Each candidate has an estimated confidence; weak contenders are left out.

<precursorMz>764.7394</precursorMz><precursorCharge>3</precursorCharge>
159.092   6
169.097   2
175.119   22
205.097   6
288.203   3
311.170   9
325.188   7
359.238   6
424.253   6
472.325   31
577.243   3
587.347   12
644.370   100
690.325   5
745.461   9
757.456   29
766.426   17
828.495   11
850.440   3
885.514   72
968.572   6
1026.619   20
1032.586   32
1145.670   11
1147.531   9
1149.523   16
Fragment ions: y1 at 175.119, y2 at 288.203, y3 at 359.238, y4 at 472.325, y5 at 587.347, y6 at 644.370, y7 at 757.456, y8 at 828.495, y9 at 885.514, y10 at 1032.586, y11 at 1145.670, b11 at 1147.531, b4-H2O at 325.188, b5-H2O at 424.253, internal FG at 205.097, internal PC[Carbamidomethyl]TFA at 577.243, internal PC[Carbamidomethyl]TFAL at 690.325
First choice: AAISVEPC[Carbamidomethyl]TFALFGALGDLALR
Confidence: secure
PTMs: carbamidomethylation on C8
Chemical formula: C104H166N26O30S
Calculated monoisotopic mass: 2291.1984 Da
Mass error: -0.9 ppm
Share of listed intensity explained: 81%
Bond coverage: 11 of 21
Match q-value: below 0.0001
Protein: Glucose-6-phosphate 1-dehydrogenase (zwfA, Q88P31)
Taxon: Pseudomonas putida
Precursor neutral mass: 2291.196 Da
Order not fixed by the main ion series: A1-A11

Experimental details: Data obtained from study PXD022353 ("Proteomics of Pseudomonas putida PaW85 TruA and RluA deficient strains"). The analysed material came from Pseudomonas putida KT2440. Enzymatic digestion was performed using trypsin. Data acquired on LTQ Orbitrap XL.